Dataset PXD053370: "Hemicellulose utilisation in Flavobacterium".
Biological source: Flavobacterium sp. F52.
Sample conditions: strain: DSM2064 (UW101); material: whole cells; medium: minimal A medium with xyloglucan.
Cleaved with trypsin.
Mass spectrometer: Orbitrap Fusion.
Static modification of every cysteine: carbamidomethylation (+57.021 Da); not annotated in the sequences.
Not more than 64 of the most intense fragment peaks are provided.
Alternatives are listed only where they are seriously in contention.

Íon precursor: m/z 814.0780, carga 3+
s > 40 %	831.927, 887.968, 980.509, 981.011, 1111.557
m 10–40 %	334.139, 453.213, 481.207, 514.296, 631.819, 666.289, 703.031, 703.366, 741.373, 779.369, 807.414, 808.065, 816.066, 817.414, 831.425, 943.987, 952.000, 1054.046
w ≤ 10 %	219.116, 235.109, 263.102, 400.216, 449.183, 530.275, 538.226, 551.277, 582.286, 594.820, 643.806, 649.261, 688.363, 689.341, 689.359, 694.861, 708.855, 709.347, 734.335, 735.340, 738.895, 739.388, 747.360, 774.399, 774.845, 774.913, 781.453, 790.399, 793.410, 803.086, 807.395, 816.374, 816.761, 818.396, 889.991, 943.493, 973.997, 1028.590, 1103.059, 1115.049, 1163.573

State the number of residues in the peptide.
22 residues in total.

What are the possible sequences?
AFDFGQLNATLVGNINDM[+15.9949]KIDK 99%

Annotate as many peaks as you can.
ion	m/z
y10	1163.573
y10²⁺	582.286
y11²⁺	631.819
y12²⁺	688.363
y13²⁺	738.895
y14²⁺	774.399
y15²⁺	831.425
y16²⁺	887.968
y17²⁺	952.000
y18²⁺	980.509
y19²⁺	1054.046
y19³⁺	703.031
y20²⁺	1111.557
y20³⁺	741.373
y21³⁺	790.399
b2	219.116
b3	334.139
b4	481.207
b5	538.226
b6	666.289
b7	779.369
y6-H2O	747.360
y17-NH3²⁺	943.493
y20-NH3²⁺	1103.059
b6-NH3	649.261
a4	453.213
precursor-H2O³⁺	808.065
internal FD-CO	235.109
internal FD	263.102
internal LNAT	400.216
y19³⁺ 13C	703.366
y15²⁺ 13C	831.927
y17-NH3²⁺ 13C	943.987
y18²⁺ 13C	981.011